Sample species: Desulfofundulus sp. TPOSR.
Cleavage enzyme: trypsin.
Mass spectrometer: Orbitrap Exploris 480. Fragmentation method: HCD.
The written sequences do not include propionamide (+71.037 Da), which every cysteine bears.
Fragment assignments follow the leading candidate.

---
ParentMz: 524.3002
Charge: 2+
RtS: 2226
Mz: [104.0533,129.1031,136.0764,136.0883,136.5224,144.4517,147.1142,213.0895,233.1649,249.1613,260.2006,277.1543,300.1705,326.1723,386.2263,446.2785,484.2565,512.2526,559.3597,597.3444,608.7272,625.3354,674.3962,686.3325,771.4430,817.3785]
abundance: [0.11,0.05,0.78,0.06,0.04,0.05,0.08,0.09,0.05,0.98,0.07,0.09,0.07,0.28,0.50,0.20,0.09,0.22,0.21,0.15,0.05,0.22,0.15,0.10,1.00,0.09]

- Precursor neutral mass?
  1046.586 Da = 2 × (m/z − 1.00728).

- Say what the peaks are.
  147.1142	y1 +K
260.2006	y2 +L
446.2785	y3 +W
559.3597	y4 +I
674.3962	y5 +D
771.4430	y6 +P
386.2263	y6(2+)
277.1543	b2 +YI
129.1031	y1-18
249.1613	a2
213.0895	int PD
300.1705	int IW
326.1723	int IPD
512.2526	int PDIW
625.3354	int PDIWL
136.0764	Y immonium

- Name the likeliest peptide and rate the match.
  YIPDIWLK [0.99]

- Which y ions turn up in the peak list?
  y1, y2, y3, y4, y5 and y6.

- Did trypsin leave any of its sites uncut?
  None present.

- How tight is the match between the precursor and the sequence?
  Using the theoretical m/z of 524.2973, one obtains an error of +5.5 ppm.

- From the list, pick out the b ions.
  b2.